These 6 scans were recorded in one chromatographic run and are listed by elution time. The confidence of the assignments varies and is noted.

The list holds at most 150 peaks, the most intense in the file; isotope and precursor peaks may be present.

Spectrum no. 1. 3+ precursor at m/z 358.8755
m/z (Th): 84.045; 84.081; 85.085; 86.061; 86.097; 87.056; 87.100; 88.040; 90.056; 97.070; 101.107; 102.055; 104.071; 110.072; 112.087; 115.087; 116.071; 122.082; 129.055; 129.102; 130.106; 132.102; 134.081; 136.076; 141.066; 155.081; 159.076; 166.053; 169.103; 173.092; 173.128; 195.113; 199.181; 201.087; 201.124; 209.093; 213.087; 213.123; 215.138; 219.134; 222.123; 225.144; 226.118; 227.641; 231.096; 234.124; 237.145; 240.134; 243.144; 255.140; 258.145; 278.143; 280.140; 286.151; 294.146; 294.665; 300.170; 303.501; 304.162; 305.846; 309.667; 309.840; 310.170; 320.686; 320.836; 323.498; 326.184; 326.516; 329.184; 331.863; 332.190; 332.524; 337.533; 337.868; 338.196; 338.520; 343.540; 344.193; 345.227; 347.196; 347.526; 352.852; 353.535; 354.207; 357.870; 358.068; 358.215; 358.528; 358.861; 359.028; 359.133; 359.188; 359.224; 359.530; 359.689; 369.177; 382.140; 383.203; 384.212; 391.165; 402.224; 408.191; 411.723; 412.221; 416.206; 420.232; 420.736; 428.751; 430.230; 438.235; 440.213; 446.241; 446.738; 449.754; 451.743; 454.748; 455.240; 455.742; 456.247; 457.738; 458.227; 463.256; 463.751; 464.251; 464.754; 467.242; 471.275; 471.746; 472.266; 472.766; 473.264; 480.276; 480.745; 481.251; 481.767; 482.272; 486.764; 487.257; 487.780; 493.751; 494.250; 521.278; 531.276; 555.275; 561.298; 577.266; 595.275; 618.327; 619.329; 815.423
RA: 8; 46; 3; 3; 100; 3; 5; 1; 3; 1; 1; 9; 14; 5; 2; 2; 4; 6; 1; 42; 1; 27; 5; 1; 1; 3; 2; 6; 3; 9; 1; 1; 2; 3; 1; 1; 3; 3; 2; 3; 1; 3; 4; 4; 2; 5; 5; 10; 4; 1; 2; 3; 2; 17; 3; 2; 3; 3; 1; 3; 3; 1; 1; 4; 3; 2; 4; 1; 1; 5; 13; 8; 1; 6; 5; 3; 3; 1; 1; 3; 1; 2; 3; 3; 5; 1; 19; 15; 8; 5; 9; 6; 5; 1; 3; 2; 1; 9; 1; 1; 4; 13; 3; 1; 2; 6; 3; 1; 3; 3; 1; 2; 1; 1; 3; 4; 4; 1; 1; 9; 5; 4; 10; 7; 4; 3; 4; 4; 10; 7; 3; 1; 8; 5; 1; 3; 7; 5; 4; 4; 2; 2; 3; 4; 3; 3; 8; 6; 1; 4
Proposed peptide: KEKEKVNSL
Confidence: weak
Explained peaks: 84.045 is E-H2O immonium, 84.081 is K-NH3 immonium, 85.085 is K-NH3 immonium 13C, 86.097 is L/I immonium, 87.056 is N immonium, 87.100 is L/I immonium 13C, 101.107 is a1+, 102.055 is E immonium, 132.102 is y1+, 201.124 is y2-H2O+, 219.134 is y2+, 240.134 is b2-H2O+, 258.145 is b2+, 420.232 is b7-NH3++, 420.736 is b7-NH3++ 13C, 428.751 is b7++, 463.256 is b8-H2O++, 463.751 is b8-NH3++, 464.251 is b8-NH3++ 13C, 464.754 is b8-NH3++ 13C2, 472.266 is b8++, 472.766 is b8++ 13C, 473.264 is b8++ 13C2

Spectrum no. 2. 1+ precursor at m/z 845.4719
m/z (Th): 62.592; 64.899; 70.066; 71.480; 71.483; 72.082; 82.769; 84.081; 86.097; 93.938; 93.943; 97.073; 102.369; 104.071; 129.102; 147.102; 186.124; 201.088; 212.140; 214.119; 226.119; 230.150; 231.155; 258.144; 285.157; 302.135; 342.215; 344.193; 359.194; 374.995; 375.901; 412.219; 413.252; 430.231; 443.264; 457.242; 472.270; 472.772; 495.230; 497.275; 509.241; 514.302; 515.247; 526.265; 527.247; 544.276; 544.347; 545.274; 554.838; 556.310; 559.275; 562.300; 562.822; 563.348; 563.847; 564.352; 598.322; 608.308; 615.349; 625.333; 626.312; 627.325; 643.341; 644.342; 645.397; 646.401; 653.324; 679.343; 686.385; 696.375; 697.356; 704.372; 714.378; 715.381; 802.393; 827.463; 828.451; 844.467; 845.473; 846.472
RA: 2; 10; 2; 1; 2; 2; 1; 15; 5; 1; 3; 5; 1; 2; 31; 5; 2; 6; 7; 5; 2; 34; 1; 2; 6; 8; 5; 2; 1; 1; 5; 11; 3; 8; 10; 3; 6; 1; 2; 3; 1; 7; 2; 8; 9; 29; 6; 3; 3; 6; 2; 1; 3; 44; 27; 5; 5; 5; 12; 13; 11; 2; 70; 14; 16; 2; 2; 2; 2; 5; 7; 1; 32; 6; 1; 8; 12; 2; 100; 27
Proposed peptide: AETKNVAL
Confidence: very strong
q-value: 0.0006; Protein match: Formin-like protein 3 (FMNL3, Q8IVF7)
Explained peaks: 72.082 is V immonium, 84.081 is K-NH3 immonium, 86.097 is L/I immonium, 186.124 is internal NV-CO, 201.088 is b2+, 212.140 is internal TK-H2O, 214.119 is internal NV, 230.150 is internal TK, 231.155 is internal TK 13C, 285.157 is internal NVA, 302.135 is b3+, 342.215 is internal KNV, 344.193 is internal TKN, 359.194 is internal ETK, 412.219 is b4-H2O+, 413.252 is internal KNVA, 430.231 is b4+, 443.264 is internal TKNV, 526.265 is b5-H2O+, 527.247 is b5-NH3+, 544.276 is b5+, 544.347 is y5+, 545.274 is b5+ 13C, 615.349 is a6+, 625.333 is b6-H2O+, 626.312 is b6-NH3+, 643.341 is b6+, 644.342 is b6+ 13C, 645.397 is y6+, 646.401 is y6+ 13C, 686.385 is a7+, 696.375 is b7-H2O+, 697.356 is b7-NH3+, 714.378 is b7+, 715.381 is b7+ 13C, 827.463 is parent-H2O+, 828.451 is parent-NH3+, 845.473 is parent+, 846.472 is parent+ 13C

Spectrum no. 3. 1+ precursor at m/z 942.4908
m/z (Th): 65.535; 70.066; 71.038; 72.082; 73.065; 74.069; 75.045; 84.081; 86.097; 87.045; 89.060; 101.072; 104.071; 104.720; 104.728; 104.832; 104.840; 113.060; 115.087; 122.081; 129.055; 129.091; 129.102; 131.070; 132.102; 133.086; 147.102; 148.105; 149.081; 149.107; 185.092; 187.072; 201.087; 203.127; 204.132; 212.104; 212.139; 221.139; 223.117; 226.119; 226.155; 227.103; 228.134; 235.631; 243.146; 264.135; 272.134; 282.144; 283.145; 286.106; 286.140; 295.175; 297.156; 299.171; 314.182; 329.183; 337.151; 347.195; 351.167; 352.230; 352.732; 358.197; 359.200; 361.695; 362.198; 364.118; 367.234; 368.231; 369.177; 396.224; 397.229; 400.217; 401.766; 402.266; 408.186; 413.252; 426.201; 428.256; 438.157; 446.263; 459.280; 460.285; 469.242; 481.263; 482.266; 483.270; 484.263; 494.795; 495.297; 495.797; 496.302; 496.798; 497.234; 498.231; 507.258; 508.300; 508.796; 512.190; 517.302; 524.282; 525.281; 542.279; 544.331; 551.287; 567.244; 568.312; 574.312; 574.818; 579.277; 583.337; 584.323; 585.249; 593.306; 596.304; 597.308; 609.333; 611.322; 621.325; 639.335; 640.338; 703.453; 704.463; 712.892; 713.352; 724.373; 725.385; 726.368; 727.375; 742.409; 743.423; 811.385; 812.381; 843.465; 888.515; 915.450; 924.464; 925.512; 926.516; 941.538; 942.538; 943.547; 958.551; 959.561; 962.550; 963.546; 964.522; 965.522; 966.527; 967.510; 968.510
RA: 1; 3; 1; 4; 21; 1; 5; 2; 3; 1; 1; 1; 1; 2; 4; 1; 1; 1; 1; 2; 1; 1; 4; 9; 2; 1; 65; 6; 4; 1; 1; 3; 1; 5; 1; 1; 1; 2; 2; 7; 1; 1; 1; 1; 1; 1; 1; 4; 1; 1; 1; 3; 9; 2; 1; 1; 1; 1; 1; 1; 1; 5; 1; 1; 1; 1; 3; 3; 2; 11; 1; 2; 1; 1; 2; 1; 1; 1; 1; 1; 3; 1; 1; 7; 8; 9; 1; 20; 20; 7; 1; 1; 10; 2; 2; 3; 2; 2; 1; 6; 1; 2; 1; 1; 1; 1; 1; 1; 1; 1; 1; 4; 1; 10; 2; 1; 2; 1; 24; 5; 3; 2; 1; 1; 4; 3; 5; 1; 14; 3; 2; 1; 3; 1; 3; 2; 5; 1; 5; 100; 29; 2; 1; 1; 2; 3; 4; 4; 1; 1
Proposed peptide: AEPQAVQSL
Confidence: strong
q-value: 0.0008; Protein match: MSL complex subunit 3B (MSL3B, P0C860)
Explained peaks: 70.066 is P immonium, 72.082 is V immonium, 86.097 is L/I immonium, 101.072 is Q immonium, 132.102 is y1+, 201.087 is b2+, 329.183 is y3-H2O+, 347.195 is y3+, 408.186 is b4-H2O+, 426.201 is b4+, 428.256 is y4-H2O+, 446.263 is y4+, 469.242 is a5+, 497.234 is b5+, 517.302 is y5+, 568.312 is a6+, 579.277 is b6-NH3+, 596.304 is b6+, 597.308 is b6+ 13C, 724.373 is b7+, 742.409 is y7+, 811.385 is b8+, 924.464 is parent-H2O+

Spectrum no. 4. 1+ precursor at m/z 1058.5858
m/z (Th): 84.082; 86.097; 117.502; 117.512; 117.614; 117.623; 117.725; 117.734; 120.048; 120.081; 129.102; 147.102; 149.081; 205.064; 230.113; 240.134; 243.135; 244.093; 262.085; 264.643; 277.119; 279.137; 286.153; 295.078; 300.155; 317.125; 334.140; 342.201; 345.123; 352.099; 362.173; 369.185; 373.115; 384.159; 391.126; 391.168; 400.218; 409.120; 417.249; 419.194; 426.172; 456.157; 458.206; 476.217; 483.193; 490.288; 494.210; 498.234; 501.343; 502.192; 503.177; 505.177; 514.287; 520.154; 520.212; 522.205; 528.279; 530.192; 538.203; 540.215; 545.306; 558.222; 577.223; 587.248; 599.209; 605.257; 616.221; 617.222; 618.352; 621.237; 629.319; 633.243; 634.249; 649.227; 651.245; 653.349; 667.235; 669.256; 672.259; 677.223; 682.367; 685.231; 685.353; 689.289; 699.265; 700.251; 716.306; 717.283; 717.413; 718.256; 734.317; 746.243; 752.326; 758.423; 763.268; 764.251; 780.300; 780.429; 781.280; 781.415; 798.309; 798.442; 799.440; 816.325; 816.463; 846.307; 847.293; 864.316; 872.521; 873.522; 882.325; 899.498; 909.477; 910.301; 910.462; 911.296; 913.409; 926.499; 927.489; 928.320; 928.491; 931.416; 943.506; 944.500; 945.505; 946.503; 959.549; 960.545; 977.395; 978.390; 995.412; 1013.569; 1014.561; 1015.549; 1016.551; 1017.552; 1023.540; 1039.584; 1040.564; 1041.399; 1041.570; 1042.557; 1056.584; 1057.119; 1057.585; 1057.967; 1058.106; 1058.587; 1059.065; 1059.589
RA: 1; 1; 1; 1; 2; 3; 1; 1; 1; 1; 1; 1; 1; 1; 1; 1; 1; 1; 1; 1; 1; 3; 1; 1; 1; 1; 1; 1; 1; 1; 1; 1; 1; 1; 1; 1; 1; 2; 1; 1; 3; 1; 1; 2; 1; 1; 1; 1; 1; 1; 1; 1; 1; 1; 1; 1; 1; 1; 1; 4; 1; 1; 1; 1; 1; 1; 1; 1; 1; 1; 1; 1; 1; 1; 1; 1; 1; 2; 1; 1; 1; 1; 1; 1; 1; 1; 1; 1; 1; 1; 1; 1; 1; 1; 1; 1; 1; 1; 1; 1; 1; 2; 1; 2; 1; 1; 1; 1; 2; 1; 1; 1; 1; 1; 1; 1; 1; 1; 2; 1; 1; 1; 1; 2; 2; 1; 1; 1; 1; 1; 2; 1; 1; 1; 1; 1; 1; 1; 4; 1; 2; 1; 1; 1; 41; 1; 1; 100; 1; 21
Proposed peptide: GELITQREL
Confidence: strong
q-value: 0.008; Protein match: Prohibitin 1 (PHB1, P35232)
Explained peaks: 86.097 is L/I immonium, 243.135 is y2-H2O+, 300.155 is b3+, 417.249 is y3+, 514.287 is b5+, 528.279 is y4-NH3+, 545.306 is y4+, 629.319 is y5-NH3+, 780.429 is b7-H2O+, 781.415 is b7-NH3+, 798.442 is b7+, 799.440 is b7+ 13C, 872.521 is y7+, 873.522 is y7+ 13C, 899.498 is a8+, 909.477 is b8-H2O+, 910.462 is b8-NH3+, 927.489 is b8+, 928.491 is b8+ 13C, 1040.564 is parent-H2O+, 1041.570 is parent-H2O+ 13C, 1058.587 is parent+, 1059.589 is parent+ 13C

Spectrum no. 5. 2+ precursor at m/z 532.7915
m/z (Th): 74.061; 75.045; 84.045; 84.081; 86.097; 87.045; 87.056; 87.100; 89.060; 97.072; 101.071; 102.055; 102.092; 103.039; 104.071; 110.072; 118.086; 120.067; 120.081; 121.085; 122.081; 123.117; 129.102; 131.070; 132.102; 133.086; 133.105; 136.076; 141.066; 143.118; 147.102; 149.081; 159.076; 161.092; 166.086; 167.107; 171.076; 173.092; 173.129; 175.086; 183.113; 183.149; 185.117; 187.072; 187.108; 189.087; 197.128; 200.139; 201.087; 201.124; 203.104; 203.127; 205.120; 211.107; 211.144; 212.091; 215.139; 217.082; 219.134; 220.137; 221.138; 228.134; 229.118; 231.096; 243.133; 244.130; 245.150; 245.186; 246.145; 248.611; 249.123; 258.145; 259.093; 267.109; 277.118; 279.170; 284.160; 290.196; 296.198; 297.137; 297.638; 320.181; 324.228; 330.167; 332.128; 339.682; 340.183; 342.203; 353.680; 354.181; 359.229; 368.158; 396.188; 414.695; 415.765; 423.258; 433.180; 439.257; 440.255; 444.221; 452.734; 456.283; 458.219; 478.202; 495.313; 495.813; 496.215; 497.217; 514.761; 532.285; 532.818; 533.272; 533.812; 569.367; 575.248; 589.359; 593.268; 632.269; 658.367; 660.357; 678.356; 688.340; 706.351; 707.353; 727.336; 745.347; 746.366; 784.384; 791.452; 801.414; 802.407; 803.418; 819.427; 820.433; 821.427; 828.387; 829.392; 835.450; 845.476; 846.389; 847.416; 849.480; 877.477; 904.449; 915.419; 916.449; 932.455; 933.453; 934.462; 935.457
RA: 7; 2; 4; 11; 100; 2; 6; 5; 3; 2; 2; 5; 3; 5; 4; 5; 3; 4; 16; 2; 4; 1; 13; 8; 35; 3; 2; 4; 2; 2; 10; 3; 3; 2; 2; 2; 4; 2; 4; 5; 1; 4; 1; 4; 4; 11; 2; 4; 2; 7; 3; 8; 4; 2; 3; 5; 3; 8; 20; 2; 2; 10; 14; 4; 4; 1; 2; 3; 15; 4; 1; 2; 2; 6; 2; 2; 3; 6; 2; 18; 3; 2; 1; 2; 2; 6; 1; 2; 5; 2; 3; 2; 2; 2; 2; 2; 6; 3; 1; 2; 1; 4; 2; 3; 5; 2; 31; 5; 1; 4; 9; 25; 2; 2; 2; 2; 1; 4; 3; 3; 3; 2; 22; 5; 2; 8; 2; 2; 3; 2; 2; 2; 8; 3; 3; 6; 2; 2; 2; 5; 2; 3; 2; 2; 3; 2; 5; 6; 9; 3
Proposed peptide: HETQPLLNL
Confidence: very strong
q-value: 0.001; Protein match: Polycomb group RING finger protein 1 (PCGF1, Q9BSM1)
Explained peaks: 74.061 is T immonium, 84.045 is E-H2O immonium, 86.097 is L/I immonium, 87.056 is N immonium, 87.100 is L/I immonium 13C, 101.071 is Q immonium, 102.055 is E immonium, 110.072 is H immonium, 132.102 is y1+, 133.105 is y1+ 13C, 183.149 is internal PL-CO, 203.104 is internal ET-CO, 211.144 is internal PL, 228.134 is y2-H2O+, 229.118 is y2-NH3+, 231.096 is internal ET, 246.145 is y2+, 248.611 is b4++, 267.109 is b2+, 297.137 is b5++, 297.638 is b5++ 13C, 324.228 is internal PLL, 342.203 is y3-NH3+, 353.680 is b6++, 354.181 is b6++ 13C, 359.229 is y3+, 368.158 is b3+, 478.202 is b4-H2O+, 496.215 is b4+, 497.217 is b4+ 13C, 569.367 is y5+, 593.268 is b5+, 678.356 is a6+, 688.340 is b6-H2O+, 706.351 is b6+, 707.353 is b6+ 13C, 802.407 is b7-NH3+, 916.449 is b8-NH3+
Probably mixed in: SELM[Oxidation]DITKL (2+), giving 217.082 is b2+, 330.167 is b3+, 589.359 is y5+, 849.480 is y7+, 934.462 is b8+

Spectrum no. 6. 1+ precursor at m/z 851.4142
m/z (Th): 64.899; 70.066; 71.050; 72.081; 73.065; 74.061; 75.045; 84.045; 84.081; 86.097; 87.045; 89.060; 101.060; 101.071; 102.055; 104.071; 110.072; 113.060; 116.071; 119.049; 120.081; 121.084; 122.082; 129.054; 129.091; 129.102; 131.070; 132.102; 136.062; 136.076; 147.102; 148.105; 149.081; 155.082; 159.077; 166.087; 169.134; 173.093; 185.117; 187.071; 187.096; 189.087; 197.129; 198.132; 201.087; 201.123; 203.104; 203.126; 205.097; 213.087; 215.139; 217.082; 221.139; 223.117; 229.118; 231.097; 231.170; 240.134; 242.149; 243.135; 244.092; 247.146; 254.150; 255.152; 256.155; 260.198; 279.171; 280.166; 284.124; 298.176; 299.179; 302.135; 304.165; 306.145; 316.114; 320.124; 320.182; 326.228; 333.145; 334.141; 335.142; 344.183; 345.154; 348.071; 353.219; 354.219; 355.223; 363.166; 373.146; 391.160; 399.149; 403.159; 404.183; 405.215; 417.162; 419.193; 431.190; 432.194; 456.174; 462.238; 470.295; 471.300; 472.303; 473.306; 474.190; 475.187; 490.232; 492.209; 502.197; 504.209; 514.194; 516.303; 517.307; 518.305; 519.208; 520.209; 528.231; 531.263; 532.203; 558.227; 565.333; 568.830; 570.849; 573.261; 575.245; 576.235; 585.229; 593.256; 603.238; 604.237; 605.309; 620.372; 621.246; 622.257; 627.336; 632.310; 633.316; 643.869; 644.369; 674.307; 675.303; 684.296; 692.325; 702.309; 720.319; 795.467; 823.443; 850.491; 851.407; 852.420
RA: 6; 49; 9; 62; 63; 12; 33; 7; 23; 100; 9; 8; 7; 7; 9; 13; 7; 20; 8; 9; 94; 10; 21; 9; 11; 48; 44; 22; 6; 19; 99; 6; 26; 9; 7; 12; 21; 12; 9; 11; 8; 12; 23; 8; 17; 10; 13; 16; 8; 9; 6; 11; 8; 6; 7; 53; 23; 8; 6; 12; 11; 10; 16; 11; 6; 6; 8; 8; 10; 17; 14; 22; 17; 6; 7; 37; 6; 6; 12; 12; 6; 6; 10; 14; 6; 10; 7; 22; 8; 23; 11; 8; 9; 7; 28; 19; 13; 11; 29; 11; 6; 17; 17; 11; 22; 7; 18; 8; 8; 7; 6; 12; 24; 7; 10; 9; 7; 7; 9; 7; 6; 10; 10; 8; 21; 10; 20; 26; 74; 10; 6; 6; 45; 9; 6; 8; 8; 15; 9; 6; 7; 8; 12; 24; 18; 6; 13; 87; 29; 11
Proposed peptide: TEADGFVL
Confidence: very strong
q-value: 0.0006; Protein match: UBAP1-MVB12-associated (UMA)-domain containing protein 1 (UMAD1, C9J7I0)
Explained peaks: 72.081 is V immonium, 74.061 is a1+, 84.045 is E-H2O immonium, 86.097 is L/I immonium, 102.055 is E immonium, 120.081 is F immonium, 121.084 is F immonium 13C, 132.102 is y1+, 203.104 is a2+, 231.097 is b2+, 231.170 is y2+, 244.092 is internal ADG, 302.135 is b3+, 304.165 is internal GFV, 316.114 is internal EAD, 320.124 is internal DGF, 391.160 is internal ADGF, 399.149 is b4-H2O+, 417.162 is b4+, 419.193 is internal DGFV, 456.174 is b5-H2O+, 593.256 is a6+, 603.238 is b6-H2O+, 604.237 is b6-H2O+ 13C, 621.246 is b6+, 692.325 is a7+, 702.309 is b7-H2O+, 720.319 is b7+

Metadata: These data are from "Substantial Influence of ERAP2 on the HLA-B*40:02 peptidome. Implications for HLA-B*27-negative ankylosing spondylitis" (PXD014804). Material from Homo sapiens was analysed. Proteolytic digestion was not part of the sample preparation. Note that the data were acquired on Q Exactive with HCD fragmentation.